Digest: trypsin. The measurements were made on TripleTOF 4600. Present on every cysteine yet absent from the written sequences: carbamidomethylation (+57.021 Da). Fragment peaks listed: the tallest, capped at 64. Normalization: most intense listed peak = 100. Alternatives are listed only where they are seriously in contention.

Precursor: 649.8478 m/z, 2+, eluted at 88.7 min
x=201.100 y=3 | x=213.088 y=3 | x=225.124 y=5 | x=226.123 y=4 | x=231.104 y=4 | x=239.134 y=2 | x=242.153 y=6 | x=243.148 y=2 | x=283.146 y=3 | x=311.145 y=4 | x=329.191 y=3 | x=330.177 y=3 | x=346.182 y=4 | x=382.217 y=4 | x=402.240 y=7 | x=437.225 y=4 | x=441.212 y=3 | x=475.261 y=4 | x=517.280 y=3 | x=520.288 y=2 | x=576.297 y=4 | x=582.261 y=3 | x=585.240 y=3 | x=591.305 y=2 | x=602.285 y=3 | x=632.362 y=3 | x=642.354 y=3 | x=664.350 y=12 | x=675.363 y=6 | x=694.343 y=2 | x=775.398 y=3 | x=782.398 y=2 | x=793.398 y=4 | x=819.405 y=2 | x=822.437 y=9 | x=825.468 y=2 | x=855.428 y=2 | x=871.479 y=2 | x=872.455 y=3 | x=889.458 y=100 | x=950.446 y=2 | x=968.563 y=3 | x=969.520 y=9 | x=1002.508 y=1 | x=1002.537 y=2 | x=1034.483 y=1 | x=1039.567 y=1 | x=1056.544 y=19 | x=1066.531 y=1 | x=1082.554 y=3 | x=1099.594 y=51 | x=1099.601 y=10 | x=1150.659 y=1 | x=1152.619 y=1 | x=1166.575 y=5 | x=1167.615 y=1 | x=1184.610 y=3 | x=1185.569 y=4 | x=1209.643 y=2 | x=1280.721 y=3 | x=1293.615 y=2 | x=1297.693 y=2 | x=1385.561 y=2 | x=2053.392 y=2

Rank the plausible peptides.
AQPLPQFDNIR
Confidence in the match: good
Other candidates: none close

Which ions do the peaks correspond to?
mz,ion
402.240,y3
517.280,y4
664.350,y5
889.458,y7
1002.537,y8
1082.554,y9-NH3
1099.594,y9
1209.643,y10-H2O

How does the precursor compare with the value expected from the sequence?
Since the calculated m/z is 649.8462, the error works out to +2.4 ppm.

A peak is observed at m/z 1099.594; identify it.
The peak at m/z 1099.594 is y9: the last 9 residues (PLPQFDNIR), charge 1+.

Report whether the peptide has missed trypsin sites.
No missed cleavages.

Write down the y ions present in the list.
y3, y4, y5, y7, y8 and y9.